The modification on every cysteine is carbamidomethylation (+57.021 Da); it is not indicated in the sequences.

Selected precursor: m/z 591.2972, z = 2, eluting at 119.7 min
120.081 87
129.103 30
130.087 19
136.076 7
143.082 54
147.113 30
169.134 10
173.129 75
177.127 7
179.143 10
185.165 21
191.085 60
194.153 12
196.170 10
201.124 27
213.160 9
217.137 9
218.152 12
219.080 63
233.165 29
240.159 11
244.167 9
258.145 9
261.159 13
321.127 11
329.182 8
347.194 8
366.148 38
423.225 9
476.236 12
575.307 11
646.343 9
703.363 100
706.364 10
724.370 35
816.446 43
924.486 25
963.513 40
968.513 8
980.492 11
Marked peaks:
| m/z | ion |
|---|---|
| 147.11 | y1 +K |
| 218.15 | y2 +A |
| 347.19 | y3 +E |
| 476.24 | y4 +E |
| 575.31 | y5 +V |
| 646.34 | y6 +A |
| 703.36 | y7 +G |
| 816.45 | y8 +L |
| 963.51 | y9 +F |
| 219.08 | b2 +SM |
| 366.15 | b3 +F |
| 706.36 | b7 |
| 129.10 | y1-H2O |
| 130.09 | y1-NH3 |
| 201.12 | y2-NH3 |
| 329.18 | y3-H2O |
| 191.09 | a2 |
| 233.17 | FL-CO internal |
| 261.16 | FL internal |
| 120.08 | immonium F |
Plausible peptides:
1. SMFLGAVEEAK (almost certain, 99%)
Modified residues: none
Monoisotopic mass: 1180.5798 Da
Mass error: +0.0 ppm
Explained intensity: 65%
Bond coverage: 9 of 10
Protein: Alpha-aminoadipic semialdehyde dehydrogenase (ALDH7A1, P49419)
Protein positions: 379-389
Precursor neutral mass: 1180.580 Da

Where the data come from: The material is from Homo sapiens. Experimental condition: method: Q Exactive, LC-MS/MS. The data were collected using HCD fragmentation.